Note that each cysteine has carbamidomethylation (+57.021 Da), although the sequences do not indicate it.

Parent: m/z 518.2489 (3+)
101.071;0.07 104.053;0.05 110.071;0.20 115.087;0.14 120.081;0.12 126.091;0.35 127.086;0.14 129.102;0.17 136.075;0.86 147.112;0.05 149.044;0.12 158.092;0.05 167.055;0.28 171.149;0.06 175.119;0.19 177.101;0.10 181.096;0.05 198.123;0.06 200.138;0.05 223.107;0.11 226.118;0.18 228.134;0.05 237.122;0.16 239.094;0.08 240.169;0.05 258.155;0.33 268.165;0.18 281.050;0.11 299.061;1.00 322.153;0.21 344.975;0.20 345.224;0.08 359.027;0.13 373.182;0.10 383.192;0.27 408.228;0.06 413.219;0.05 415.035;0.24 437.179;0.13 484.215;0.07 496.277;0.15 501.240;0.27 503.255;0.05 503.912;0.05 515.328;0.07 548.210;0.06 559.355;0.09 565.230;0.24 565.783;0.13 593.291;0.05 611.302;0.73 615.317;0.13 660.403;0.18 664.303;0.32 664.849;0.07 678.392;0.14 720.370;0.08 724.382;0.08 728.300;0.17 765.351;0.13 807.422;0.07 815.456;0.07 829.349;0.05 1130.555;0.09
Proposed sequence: PK(ac)DLDITYQDM(ox)R (99%)
Chemical formula: C66H105N17O24S
Calculated mass: 1551.7239 Da
Matched intensity: 48%
Protein's organism: Streptomyces coelicolor
Precursor neutral mass: 1551.725 Da
Termini: one end was not made by the enzyme
Explained peaks: Imm-Q at 101.071, Imm-M at 104.053, Imm-K(ac)-NH3 at 126.091, Imm-Y at 136.075, y1-NH3 at 158.092, y1 at 175.119, a2 at 240.169, y2-CH4SO at 258.155, b2 at 268.165, y2 at 322.153, y3-CH4SO at 373.182, b3 at 383.192, b7²⁺ at 413.219, y3 at 437.179, b4 at 496.277, y4-CH4SO at 501.240, y4-NH3 at 548.210, b5-H2O at 593.291, b5 at 611.302, y5-CH4SO at 664.303, b6 at 724.382, y5 at 728.300, y6-CH4SO at 765.351, b7-H2O at 807.422, y6 at 829.349

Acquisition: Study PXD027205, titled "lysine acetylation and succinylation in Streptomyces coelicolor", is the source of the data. Organism of origin: Streptomyces coelicolor. Conditions of this sample: strain: M145; material: mycelium cells; medium: TSB with 50 mM glucose; time: log phase, 2 days. Peptides were generated by digestion with trypsin. Precursors were fragmented using HCD; instrument: Q Exactive HF-X.